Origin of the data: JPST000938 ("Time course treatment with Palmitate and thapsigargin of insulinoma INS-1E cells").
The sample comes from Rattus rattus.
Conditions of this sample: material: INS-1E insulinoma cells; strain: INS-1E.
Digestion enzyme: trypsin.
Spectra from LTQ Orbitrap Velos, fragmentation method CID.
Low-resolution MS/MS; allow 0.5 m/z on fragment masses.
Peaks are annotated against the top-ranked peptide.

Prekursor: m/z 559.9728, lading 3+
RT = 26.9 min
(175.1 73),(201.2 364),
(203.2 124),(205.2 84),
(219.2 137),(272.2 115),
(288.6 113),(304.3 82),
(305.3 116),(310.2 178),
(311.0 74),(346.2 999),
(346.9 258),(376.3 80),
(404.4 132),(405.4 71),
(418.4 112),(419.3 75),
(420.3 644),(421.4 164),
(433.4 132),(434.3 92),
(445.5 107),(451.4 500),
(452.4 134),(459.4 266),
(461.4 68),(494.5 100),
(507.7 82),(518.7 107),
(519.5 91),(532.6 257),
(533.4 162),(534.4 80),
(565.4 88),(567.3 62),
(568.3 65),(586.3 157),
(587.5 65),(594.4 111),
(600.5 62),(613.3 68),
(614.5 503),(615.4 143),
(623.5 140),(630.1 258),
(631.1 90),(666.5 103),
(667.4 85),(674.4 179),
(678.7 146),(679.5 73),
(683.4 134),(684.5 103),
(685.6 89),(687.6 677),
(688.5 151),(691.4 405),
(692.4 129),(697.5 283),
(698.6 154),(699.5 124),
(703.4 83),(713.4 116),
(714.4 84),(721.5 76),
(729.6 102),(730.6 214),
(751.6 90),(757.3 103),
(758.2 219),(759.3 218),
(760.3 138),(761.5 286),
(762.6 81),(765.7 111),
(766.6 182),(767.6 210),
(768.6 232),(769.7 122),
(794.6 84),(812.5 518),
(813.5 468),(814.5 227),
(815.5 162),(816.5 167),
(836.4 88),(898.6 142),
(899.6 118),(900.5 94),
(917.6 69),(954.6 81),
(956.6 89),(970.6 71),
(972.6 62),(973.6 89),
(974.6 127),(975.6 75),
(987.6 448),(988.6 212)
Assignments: 346.2 is b3++ | 420.3 is b1+ | 421.4 is b1+ M+1 | 433.4 is y1-H2O+ | 451.4 is y1+ | 452.4 is y1+ M+1 | 459.4 is b5++ | 494.5 is y5++ | 614.5 is y2+ | 615.4 is y2+ M+1 | 630.1 is y7++ | 674.4 is b3-NH3+ | 691.4 is b3+ | 692.4 is b3+ M+1 | 761.5 is y3+ | 762.6 is y3+ M+1 | 917.6 is b5+ | 970.6 is y5-NH3+ | 987.6 is y5+ | 988.6 is y5+ M+1
Candidate: (itraq8)-DRDPEFYK(itraq8) (99%)
Theoretical neutral mass: 1676.8983 Da
Precursor error: -1.1 ppm
Cleavages seen: 5 of 7
Protein match: NOC2-like nucleolar associated transcriptional repressor (Noc2l, E9PTF3)
Protein positions: 80-87
Order taken from the database: R2-D3, P4-E5